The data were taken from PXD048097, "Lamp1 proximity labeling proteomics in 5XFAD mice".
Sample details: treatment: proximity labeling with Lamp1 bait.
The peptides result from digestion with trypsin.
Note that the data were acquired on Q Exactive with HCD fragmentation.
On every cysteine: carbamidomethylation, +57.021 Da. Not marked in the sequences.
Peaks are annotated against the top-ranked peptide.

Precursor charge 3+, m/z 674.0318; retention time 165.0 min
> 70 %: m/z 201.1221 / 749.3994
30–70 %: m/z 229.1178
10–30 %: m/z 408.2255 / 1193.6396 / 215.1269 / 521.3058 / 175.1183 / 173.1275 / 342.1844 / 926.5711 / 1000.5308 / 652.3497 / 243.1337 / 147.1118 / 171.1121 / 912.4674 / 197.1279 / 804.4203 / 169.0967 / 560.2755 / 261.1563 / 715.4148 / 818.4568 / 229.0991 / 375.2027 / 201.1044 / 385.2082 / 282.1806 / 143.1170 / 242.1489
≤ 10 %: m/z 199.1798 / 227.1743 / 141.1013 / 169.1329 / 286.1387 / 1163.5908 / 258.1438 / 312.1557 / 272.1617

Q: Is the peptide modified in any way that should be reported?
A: No reportable modification.

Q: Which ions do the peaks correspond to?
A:
ion	m/z
y1 +K	147.11
y2 +N	261.16
y3 +F	408.23
y4 +L	521.31
y5 +M	652.35
y6 +P	749.40
y6²⁺	375.20
y7 +Y	912.47
y10 +PAL	1193.64
y14²⁺	818.46
b2 +DL	229.12
b4 +VG	385.21
a2	201.12
PA-CO internal	141.10
GL-CO internal	143.12
PA internal	169.10
GL internal	171.11
PM-CO internal	201.10
PM internal	229.10
LE internal	243.13
PAL internal	282.18
PML internal	342.18

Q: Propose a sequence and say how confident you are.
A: DLVGLELSPALYPMLFNK
Confidence: almost certain

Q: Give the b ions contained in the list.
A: b2 and b4.

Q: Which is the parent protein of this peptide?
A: Neurofibromin (Nf1, Q04690), residues 921 to 938.

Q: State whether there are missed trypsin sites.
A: It has none.